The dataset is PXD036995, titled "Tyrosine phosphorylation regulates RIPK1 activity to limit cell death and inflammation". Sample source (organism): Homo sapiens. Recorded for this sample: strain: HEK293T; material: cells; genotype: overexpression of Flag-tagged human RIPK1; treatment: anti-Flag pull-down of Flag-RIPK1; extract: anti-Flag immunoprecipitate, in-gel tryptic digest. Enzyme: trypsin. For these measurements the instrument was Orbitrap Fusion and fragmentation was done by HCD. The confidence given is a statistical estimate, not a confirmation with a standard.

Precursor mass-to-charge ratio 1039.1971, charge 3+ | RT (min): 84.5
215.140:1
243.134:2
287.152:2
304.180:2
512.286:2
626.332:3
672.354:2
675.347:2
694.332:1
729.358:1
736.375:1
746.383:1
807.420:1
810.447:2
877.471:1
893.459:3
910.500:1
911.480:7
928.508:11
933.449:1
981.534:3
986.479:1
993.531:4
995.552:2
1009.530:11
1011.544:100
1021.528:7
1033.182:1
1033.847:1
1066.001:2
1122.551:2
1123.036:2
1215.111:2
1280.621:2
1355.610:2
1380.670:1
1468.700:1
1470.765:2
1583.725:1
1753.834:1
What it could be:
#1 EIISLMK(cam)LC(cam)WEANPEARPTFPGIEEK (40%)
#2 anything else (60%)
Measured neutral mass: 3114.569 Da
Interpreted peaks: 215.140 = a2, 243.134 = b2, 672.354 = y6, 1033.182 = prec-H2O^3, 1066.001 = y18^2, 1122.551 = y19^2, 1215.111 = y20^2, 1280.621 = y21^2, 1380.670 = y23^2, 1470.765 = y13